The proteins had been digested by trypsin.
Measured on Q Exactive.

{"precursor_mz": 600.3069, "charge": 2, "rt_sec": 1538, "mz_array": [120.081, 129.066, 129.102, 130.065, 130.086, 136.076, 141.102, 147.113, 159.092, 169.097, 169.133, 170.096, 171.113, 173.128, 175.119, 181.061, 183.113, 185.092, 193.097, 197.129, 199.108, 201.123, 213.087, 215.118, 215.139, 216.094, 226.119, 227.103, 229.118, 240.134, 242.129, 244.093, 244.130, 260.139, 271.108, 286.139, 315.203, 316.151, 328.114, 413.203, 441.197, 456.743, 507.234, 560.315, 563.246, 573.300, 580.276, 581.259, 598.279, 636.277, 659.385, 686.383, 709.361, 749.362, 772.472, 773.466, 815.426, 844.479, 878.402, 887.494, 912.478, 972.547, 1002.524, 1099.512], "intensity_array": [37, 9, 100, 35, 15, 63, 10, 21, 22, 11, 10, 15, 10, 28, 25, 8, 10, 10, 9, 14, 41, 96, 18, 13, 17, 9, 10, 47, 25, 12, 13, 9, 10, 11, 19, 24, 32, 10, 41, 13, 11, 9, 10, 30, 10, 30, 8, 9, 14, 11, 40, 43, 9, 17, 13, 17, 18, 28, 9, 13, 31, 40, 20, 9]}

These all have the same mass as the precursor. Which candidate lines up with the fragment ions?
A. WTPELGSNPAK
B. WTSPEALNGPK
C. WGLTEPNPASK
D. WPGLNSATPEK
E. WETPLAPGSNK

Selected: A, WTPELGSNPAK. Ion matches (b and y): 7 for A, 3 for B, 1 for C, 1 for D and 3 for E.

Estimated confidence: very strong, 99%
Matched peaks:
y1-H2O	129.102
y1-NH3	130.086
y1	147.113
imm(W)	159.092
y2-NH3	201.123
a2	260.139
y3	315.203
y9++	456.743
y6	573.300
internal PELGSN	598.279
y7	686.383
y8	815.426
y9	912.478